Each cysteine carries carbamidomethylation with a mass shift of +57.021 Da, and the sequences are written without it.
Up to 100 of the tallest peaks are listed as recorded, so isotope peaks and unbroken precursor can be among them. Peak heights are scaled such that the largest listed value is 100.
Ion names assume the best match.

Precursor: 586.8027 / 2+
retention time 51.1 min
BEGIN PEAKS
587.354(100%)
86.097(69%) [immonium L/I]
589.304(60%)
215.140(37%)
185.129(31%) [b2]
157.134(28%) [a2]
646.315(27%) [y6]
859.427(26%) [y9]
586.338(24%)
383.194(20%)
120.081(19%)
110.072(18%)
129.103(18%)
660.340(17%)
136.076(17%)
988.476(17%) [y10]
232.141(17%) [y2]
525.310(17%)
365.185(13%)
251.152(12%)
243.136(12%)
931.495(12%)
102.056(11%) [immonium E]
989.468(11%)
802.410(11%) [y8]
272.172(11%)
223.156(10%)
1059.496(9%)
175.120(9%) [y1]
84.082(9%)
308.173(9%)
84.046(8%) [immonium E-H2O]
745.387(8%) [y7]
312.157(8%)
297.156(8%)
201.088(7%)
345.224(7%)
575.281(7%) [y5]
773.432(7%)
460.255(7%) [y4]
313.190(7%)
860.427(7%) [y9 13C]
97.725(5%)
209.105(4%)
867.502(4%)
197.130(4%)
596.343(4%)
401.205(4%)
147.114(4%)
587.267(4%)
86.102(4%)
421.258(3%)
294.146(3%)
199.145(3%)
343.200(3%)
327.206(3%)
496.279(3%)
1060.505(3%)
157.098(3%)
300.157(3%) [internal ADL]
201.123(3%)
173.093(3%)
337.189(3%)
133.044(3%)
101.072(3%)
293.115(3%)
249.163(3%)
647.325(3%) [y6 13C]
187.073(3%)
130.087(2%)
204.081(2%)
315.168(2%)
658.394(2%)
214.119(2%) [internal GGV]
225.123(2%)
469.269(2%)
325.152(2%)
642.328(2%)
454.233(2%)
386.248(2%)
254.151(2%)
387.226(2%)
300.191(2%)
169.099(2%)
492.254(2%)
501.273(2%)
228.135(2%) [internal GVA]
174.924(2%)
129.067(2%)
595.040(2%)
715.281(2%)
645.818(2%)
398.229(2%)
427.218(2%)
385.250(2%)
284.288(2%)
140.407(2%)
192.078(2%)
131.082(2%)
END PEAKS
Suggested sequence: IAEGGVADLDGR
Match probability: 98%
Also possible: none close
PTMs: none | Formula: C48H81N15O19 | Monoisotopic mass: 1171.5833 Da | Precursor error: +6.4 ppm | Intensity explained: 31% | Bonds covered: 9 of 11 | Observed mass: 1171.591 Da

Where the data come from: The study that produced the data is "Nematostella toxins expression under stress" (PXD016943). The analysed material came from Nematostella vectensis. Sample conditions: material: whole polyps (3 females pooled); strain: North Carolina population; treatment: control (20 °C, normal conditions). Enzyme used for proteolysis: trypsin. Which instrument and fragmentation? Q Exactive and HCD.